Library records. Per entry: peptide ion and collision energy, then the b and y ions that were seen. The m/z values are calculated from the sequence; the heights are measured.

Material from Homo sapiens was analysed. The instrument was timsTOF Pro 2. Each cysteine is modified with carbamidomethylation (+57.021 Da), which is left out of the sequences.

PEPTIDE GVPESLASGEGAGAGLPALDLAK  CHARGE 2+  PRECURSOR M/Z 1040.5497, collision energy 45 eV
383.193;44.7 <b4>
446.261;28.7 <y4>
559.345;47.9 <y5>
583.309;25.5 <b6>
630.382;38.3 <y6>
654.346;59.6 <b7>
727.435;76.6 <y7>
741.378;54.2 <b8>
798.399;28.7 <b9>
897.540;42.6 <y9>
927.442;26.6 <b10>
968.578;10.6 <y10>
1025.599;28.7 <y11>
1055.500;25.5 <b12>
1096.636;11.7 <y12>
1112.522;11.7 <b13>
1153.658;100.0 <y13>
1183.559;25.5 <b14>
1240.580;23.4 <b15>
1282.700;54.2 <y14>
1339.722;14.9 <y15>
1353.664;10.6 <b16>
1426.754;52.1 <y16>
1497.791;11.7 <y17>
1634.838;21.3 <b19>
1697.907;23.4 <y19>

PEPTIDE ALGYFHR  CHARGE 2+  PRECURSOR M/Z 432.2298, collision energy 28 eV
242.150;30.5 <b3>
312.178;30.5 <y2>
459.246;48.4 <y3>
622.310;100.0 <y4>
679.331;76.9 <y5>
792.415;11.6 <y6>

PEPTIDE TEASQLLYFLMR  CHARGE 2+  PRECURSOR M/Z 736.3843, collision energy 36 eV
231.098;51.4 <b2>
302.135;54.9 <b3>
306.159;21.6 <y2>
389.167;43.2 <b4>
419.243;9.0 <y3>
517.225;22.5 <b5>
566.312;100.0 <y4>
630.309;88.3 <b6>
729.375;73.9 <y5>
842.459;89.2 <y6>
906.457;45.0 <b8>
955.543;30.6 <y7>
1083.602;45.9 <y8>
1170.634;50.4 <y9>
1241.671;46.9 <y10>
1370.714;11.7 <y11>

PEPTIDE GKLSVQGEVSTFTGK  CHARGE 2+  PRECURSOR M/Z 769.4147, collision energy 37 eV
299.208;64.4 <b3>
305.182;45.2 <y3>
386.240;46.1 <b4>
452.250;41.4 <y4>
485.308;52.9 <b5>
553.298;22.1 <y5>
613.367;38.5 <b6>
640.330;37.5 <y6>
670.388;10.6 <b7>
739.398;100.0 <y7>
799.431;11.5 <b8>
868.441;40.4 <y8>
898.499;25.0 <b9>
925.463;61.5 <y9>
985.531;23.1 <b10>
1053.521;51.9 <y10>
1086.579;73.1 <b11>
1152.589;44.2 <y11>
1233.647;45.2 <b12>
1239.622;51.9 <y12>
1334.695;10.6 <b13>
1352.706;9.6 <y13>

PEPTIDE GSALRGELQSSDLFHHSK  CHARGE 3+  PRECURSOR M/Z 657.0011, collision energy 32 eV
254.635;23.7 <y4 2+>
328.169;20.1 <y5 2+>
329.182;7.3 <b4>
336.177;17.3 <b7 2+>
371.204;43.4 <y3>
384.711;60.7 <y6 2+>
392.719;21.0 <b8 2+>
442.225;14.2 <y7 2+>
456.749;15.1 <b9 2+>
485.283;24.2 <b5>
485.741;33.8 <y8 2+>
500.265;21.9 <b10 2+>
508.263;54.3 <y4>
529.257;36.5 <y9 2+>
542.305;10.5 <b6>
543.781;41.1 <b11 2+>
593.286;11.9 <y10 2+>
601.294;42.5 <b12 2+>
649.828;9.6 <y11 2+>
655.331;93.2 <y5>
657.836;9.6 <b13 2+>
671.347;100.0 <b7>
768.415;27.9 <y6>
784.431;76.7 <b8>
799.900;14.6 <b15 2+>
868.429;13.2 <b16 2+>
877.453;25.1 <y15 2+>
883.442;47.0 <y7>
911.945;10.5 <b17 2+>
912.490;42.5 <b9>
912.971;34.7 <y16 2+>
970.474;43.4 <y8>
999.522;4.6 <b10>
1057.506;22.8 <y9>
1185.565;9.1 <y10>
1201.581;16.0 <b12>
1298.649;4.6 <y11>
1314.665;9.1 <b13>
1461.733;25.1 <b14>
1598.792;5.0 <b15>

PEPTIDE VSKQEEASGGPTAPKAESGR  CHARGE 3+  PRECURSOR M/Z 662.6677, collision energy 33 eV
315.203;100.0 <b3>
324.177;23.7 <y6 2+>
372.704;75.3 <y7 2+>
408.222;64.5 <y8 2+>
443.261;48.4 <b4>
507.272;54.8 <y10 2+>
519.252;22.6 <y5>
535.783;77.4 <y11 2+>
564.294;52.7 <y12 2+>
586.283;24.7 <b12 2+>
607.810;38.7 <y13 2+>
643.328;25.8 <y14 2+>
647.347;37.6 <y6>
707.850;30.1 <y15 2+>
744.400;74.2 <y7>
772.371;77.4 <y16 2+>
772.384;53.8 <b7>
815.437;24.7 <y8>
836.400;39.8 <y17 2+>
900.448;57.0 <y18 2+>
916.485;32.3 <y9>
943.964;32.3 <y19 2+>
973.458;48.4 <b10>
1013.537;22.6 <y10>
1070.559;33.3 <y11>
1285.650;38.7 <y14>

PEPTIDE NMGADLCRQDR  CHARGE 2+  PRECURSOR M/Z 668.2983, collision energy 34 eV
303.112;57.3 <b3>
374.149;13.3 <b4>
418.204;100.0 <y3>
489.176;50.7 <b5>
574.306;32.0 <y4>
602.260;14.7 <b6>
918.392;32.0 <b8>
962.447;30.7 <y7>
1033.484;13.3 <y8>
1090.506;37.3 <y9>
1161.478;37.3 <b10>

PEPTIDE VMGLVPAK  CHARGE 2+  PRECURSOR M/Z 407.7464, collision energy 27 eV
218.150;17.4 <y2>
288.138;9.2 <b3>
315.203;100.0 <y3>
401.222;7.6 <b4>
414.271;18.8 <y4>
584.377;14.8 <y6>
597.343;8.2 <b6>
715.417;15.5 <y7>

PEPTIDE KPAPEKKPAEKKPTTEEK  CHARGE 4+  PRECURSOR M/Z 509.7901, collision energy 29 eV
276.155;69.3 <y2>
326.195;75.4 <b6 2+>
352.677;58.8 <y6 2+>
405.198;39.5 <y3>
506.246;18.4 <y4>
523.287;11.4 <b5>
580.812;47.4 <y10 2+>
607.293;69.3 <y5>
629.338;43.8 <y11 2+>
651.382;32.4 <b6>
704.346;100.0 <y6>
832.441;27.2 <y7>
870.481;32.4 <y15 2+>
1257.668;17.5 <y11>

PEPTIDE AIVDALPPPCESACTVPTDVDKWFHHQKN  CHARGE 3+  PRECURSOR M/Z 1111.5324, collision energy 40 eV
399.224;60.3 <b4>
470.261;39.7 <b5>
583.345;38.1 <b6>
727.352;100.0 <y11 2+>
1375.626;57.1 <y23 2+>

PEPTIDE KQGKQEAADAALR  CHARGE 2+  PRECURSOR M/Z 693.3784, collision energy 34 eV
430.277;38.9 <y4>
442.277;40.7 <b4>
570.336;100.0 <b5>
616.341;68.5 <y6>
687.378;20.4 <y7>
699.378;18.5 <b6>
816.421;64.8 <y8>
944.480;42.6 <y9>
956.480;20.4 <b9>
1072.575;40.7 <y10>
1129.596;18.5 <y11>
1211.638;59.3 <b12>

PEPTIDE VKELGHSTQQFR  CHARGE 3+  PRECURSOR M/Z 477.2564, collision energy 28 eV
452.225;80.8 <y7 2+>
470.297;85.9 <b4>
537.278;100.0 <y9 2+>
578.305;64.1 <y4>
665.847;38.5 <y11 2+>
679.352;12.8 <y5>
766.384;12.8 <y6>
960.465;14.1 <y8>